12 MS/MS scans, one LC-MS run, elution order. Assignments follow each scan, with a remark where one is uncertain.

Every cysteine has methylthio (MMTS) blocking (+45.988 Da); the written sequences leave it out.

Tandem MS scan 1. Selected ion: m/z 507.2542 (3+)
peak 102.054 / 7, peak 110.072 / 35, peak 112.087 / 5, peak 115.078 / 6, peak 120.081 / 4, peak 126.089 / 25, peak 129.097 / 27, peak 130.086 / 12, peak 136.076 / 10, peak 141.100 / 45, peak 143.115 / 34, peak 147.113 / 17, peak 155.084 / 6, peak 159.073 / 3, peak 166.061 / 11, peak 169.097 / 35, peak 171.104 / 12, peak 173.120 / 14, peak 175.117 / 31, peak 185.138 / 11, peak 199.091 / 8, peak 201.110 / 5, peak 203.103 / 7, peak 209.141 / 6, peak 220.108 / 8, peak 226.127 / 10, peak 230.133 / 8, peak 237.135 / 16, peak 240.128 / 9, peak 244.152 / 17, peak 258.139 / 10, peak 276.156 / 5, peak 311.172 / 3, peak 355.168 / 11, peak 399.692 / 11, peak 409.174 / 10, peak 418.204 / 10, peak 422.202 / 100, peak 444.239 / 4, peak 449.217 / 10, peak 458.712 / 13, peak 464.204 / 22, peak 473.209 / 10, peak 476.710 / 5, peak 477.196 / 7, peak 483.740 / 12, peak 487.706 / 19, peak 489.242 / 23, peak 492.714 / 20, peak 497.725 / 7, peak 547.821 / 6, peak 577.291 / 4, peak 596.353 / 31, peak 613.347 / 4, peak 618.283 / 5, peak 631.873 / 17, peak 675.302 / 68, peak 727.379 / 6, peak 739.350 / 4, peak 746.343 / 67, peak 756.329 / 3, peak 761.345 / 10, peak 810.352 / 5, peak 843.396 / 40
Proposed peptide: unidentified

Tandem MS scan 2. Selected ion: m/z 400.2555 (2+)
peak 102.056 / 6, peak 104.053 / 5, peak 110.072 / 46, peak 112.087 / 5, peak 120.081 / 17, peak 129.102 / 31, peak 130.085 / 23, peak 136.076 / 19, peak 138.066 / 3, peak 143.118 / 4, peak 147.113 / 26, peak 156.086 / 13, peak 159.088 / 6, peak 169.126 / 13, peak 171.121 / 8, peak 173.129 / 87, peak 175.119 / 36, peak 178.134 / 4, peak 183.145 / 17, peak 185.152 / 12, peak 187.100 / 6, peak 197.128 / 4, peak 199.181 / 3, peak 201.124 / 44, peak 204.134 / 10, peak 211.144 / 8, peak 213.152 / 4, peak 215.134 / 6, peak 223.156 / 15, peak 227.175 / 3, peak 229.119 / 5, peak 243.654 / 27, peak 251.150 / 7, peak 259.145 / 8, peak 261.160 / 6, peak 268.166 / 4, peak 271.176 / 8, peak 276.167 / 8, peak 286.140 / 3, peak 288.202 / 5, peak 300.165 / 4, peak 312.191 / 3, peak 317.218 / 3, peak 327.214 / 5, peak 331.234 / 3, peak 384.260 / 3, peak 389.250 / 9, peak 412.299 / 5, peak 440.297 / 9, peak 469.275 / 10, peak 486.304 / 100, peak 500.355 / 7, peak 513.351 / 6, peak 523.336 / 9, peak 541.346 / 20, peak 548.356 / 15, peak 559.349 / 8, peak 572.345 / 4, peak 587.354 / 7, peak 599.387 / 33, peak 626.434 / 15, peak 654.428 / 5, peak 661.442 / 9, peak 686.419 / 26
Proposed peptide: SIIPITR
Certainty: 0.80
Interpreted peaks:
m/z 486.304: y4
m/z 173.129: a2
m/z 201.124: b2
m/z 175.119: y1
m/z 599.387: y5
m/z 243.654: y4(2+)
m/z 469.275: y4-NH3
m/z 389.250: y3
m/z 211.144: IP internal
m/z 276.167: y2
m/z 112.087: imm R-NH3
m/z 312.191: PIT internal
m/z 199.181: II-CO internal
m/z 227.175: II internal

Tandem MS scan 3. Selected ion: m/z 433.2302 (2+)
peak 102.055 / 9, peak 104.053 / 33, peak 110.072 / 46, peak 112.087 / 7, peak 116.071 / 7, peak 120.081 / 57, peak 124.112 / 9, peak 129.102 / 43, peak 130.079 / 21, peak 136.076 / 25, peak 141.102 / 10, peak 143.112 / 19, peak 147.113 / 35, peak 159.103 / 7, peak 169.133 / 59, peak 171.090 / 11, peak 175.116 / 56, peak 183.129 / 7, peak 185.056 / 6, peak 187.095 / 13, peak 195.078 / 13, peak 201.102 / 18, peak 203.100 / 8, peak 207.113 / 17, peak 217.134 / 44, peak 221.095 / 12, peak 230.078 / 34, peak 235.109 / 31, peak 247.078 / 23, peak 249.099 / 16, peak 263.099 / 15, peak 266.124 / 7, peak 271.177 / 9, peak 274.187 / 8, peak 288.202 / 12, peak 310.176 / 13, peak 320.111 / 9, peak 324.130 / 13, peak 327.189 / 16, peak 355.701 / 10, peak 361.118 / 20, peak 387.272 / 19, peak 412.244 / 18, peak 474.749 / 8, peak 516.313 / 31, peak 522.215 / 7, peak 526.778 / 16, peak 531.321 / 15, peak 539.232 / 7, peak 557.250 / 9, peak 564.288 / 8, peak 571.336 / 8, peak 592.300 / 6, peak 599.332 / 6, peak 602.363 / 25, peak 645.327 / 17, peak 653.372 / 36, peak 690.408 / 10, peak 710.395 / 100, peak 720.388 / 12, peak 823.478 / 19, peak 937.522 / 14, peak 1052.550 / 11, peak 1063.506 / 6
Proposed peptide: unassigned

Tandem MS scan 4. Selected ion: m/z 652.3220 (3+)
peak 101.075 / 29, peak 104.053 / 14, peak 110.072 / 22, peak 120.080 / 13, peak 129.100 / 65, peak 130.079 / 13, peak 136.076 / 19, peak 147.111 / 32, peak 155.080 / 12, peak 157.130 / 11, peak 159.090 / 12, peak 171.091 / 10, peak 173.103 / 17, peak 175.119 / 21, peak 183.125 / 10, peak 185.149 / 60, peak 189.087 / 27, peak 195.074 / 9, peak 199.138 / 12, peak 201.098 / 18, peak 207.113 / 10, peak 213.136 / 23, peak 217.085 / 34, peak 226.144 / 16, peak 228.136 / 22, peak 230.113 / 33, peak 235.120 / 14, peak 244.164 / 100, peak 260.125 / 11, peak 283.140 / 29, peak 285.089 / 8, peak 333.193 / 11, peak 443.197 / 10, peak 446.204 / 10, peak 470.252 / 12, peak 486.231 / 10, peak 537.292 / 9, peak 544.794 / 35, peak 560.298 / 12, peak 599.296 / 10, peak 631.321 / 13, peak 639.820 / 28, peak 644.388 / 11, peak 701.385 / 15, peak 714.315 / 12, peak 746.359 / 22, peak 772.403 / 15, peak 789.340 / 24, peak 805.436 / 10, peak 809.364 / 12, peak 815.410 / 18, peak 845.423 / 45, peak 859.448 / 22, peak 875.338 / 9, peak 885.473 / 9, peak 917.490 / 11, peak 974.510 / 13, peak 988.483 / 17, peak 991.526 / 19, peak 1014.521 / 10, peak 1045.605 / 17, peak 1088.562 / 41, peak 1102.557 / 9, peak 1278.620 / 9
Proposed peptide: unidentified

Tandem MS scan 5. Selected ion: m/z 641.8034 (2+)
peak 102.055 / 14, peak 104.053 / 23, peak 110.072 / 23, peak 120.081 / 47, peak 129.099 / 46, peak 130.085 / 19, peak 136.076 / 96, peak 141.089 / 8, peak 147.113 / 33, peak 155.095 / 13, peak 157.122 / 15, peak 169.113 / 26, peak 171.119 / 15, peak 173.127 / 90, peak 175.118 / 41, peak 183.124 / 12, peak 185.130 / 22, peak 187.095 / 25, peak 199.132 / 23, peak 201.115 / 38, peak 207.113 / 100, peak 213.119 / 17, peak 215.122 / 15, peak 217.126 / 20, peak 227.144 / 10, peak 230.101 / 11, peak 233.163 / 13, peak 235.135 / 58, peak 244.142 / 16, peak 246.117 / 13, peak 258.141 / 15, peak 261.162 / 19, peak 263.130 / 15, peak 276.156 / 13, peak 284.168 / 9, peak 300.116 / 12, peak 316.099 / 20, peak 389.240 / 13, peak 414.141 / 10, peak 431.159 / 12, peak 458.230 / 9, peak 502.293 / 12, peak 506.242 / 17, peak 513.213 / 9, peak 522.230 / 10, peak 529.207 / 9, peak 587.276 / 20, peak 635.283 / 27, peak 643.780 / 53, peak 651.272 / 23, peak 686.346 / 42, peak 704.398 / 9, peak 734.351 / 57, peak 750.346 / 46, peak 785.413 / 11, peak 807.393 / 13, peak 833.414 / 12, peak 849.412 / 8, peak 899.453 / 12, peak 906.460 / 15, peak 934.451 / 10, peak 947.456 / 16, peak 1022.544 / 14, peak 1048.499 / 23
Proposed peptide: SFNDDAMLIEK
Certainty: 0.85
Theoretical neutral mass: 1281.5911 Da
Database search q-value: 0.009
Order taken from the database: S1-F2, A6-L8
Interpreted peaks:
m/z 207.113: a2
m/z 120.081: imm F
m/z 147.113: y1
m/z 1048.499: y9
m/z 104.053: imm M
m/z 130.085: y1-NH3
m/z 102.055: imm E
m/z 389.240: y3
m/z 276.156: y2
m/z 934.451: y8
m/z 704.398: y6

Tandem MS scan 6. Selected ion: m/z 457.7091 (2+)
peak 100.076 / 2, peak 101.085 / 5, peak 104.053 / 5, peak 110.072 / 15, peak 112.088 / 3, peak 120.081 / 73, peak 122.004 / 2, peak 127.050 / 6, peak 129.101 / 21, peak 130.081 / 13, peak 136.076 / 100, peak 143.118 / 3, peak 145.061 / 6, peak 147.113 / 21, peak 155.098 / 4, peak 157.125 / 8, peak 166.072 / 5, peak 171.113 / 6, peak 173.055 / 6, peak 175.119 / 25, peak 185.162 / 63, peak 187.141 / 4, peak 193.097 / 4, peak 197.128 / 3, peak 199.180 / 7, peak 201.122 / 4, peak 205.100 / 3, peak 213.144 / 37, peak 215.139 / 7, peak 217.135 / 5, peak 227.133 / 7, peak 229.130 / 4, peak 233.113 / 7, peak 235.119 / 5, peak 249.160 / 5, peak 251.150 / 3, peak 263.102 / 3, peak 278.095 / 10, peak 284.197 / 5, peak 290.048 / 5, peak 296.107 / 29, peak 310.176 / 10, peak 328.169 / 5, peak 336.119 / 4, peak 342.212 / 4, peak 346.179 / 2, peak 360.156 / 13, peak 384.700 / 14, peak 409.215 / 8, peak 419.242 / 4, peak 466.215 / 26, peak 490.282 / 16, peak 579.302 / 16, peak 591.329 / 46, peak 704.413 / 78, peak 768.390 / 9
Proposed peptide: DGYIGLCK
Certainty: 0.70
Interpreted peaks:
m/z 136.076: imm Y
m/z 296.107: y2
m/z 466.215: y4
m/z 147.113: y1
m/z 129.101: y1-H2O
m/z 579.302: y5
m/z 145.061: a2
m/z 173.055: b2
m/z 284.197: IGL internal
m/z 336.119: b3

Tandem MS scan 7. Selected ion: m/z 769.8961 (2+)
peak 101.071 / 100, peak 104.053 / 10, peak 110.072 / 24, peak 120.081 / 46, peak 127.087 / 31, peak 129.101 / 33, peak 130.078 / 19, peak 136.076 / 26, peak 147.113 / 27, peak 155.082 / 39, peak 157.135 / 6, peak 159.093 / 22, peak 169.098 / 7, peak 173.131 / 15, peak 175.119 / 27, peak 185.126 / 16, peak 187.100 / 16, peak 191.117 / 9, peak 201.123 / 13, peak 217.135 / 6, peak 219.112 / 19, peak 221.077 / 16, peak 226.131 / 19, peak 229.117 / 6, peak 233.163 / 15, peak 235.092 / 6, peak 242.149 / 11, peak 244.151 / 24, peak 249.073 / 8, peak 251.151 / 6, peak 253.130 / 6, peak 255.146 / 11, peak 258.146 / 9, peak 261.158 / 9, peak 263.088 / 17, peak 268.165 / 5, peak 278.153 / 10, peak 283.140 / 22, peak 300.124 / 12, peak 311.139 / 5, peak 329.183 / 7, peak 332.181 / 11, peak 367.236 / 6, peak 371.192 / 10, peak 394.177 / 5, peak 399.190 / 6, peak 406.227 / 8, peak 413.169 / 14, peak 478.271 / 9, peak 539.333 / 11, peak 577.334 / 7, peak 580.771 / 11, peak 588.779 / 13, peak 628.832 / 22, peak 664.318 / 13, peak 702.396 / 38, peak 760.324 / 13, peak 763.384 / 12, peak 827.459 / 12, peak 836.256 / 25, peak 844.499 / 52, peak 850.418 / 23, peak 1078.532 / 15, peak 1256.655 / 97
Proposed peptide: GPQPGEEPGLVSLMK
Certainty: 0.90
Theoretical neutral mass: 1537.7810 Da
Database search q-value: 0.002
Order taken from the database: G1-P2, P4-E7, P8-L10, S12-L13
Interpreted peaks:
m/z 101.071: imm Q
m/z 1256.655: y12
m/z 844.499: y8
m/z 155.082: b2
m/z 129.101: y1-H2O
m/z 127.087: a2
m/z 147.113: y1
m/z 283.140: b3
m/z 628.832: y12(2+)
m/z 413.169: PGEE internal
m/z 827.459: y8-NH3
m/z 255.146: a3
m/z 278.153: y2
m/z 104.053: imm M
m/z 478.271: y4
m/z 577.334: y5
m/z 367.236: PGLV internal
m/z 268.165: PGL internal

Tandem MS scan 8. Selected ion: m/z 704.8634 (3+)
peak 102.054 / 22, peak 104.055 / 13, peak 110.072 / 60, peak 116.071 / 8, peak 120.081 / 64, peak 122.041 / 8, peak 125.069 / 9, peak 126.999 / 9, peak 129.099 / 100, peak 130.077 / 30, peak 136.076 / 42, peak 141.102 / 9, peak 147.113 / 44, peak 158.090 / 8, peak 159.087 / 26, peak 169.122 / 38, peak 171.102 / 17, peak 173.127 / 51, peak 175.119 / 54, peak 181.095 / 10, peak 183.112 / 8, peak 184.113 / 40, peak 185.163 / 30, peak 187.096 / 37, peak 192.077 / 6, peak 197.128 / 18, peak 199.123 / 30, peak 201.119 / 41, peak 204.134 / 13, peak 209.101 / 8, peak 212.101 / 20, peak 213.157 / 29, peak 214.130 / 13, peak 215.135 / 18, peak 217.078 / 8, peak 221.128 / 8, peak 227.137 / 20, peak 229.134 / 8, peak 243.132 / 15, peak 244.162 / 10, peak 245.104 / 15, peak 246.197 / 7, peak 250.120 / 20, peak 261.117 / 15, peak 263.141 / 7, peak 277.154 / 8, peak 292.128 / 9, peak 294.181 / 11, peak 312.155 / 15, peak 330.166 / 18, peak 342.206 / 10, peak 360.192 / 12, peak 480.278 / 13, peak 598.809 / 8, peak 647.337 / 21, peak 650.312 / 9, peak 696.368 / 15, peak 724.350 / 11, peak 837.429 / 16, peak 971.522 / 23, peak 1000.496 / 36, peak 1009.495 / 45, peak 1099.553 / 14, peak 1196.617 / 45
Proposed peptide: no confident match

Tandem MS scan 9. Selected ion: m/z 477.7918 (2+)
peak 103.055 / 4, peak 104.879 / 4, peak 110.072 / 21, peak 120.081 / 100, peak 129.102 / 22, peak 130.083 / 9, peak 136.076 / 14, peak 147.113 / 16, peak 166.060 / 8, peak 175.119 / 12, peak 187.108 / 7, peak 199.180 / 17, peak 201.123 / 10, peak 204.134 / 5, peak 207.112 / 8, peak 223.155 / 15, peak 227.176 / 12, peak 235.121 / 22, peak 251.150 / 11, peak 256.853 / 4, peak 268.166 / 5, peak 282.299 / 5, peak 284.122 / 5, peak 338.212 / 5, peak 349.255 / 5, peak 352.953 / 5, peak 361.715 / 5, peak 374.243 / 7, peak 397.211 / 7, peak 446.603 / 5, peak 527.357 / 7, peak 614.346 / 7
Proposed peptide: not identified

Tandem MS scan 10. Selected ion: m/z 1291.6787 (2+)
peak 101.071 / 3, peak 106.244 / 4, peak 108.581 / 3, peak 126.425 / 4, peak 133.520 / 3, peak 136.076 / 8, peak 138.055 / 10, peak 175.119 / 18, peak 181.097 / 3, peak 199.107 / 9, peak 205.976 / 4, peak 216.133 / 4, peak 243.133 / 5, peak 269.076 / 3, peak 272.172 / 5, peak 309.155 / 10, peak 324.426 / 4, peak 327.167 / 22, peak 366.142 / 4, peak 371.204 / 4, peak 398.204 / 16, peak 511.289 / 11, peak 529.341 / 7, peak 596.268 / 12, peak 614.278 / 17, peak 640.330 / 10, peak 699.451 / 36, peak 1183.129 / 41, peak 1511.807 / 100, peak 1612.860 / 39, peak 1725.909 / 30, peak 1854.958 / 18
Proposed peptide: no reliable match

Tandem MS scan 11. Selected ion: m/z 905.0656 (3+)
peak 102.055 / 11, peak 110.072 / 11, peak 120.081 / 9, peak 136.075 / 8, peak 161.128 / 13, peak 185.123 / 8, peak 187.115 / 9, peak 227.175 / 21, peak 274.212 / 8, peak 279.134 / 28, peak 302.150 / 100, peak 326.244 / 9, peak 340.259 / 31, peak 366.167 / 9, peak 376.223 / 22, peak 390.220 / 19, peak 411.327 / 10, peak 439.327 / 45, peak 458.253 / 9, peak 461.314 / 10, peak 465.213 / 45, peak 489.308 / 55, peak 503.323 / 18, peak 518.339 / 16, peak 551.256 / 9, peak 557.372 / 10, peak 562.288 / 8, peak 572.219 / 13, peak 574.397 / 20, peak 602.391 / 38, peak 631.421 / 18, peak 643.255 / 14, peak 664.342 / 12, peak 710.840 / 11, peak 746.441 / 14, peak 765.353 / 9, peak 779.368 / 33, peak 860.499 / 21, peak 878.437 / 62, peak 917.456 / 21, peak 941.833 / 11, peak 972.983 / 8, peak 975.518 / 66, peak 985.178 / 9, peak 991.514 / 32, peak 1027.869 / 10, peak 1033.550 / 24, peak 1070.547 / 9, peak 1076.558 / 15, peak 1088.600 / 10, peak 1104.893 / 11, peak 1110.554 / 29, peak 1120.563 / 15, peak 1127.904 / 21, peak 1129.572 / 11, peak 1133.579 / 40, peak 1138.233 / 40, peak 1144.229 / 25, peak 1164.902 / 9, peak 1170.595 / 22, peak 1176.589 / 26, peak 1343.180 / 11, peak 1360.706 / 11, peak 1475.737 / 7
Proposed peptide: unassigned

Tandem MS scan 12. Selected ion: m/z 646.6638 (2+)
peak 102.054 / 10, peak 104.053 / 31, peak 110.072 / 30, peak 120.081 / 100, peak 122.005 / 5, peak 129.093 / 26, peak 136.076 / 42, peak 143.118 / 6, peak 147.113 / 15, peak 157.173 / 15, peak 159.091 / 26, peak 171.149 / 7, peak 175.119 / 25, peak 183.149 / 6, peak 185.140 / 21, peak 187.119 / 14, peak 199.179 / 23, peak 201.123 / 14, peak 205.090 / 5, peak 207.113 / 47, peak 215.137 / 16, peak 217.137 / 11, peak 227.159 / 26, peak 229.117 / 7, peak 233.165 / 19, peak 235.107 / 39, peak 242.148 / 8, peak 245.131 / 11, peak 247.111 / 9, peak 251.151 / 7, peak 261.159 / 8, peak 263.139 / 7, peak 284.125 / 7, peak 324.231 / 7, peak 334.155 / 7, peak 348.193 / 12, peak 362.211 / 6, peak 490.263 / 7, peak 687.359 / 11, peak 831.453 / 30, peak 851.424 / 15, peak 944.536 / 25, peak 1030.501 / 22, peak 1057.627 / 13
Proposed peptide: no confident match

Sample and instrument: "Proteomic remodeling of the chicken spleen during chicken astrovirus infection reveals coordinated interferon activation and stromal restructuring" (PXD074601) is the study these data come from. The material is from Gallus gallus. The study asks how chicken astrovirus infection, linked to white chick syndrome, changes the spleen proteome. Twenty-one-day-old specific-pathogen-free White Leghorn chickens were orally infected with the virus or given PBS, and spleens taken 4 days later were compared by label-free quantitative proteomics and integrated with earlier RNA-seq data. Sample conditions: strain: specific-pathogen-free White Leghorn; material: spleen; time: 4 days post-infection. For digestion, trypsin was used. Tandem mass spectra were obtained on Q Exactive.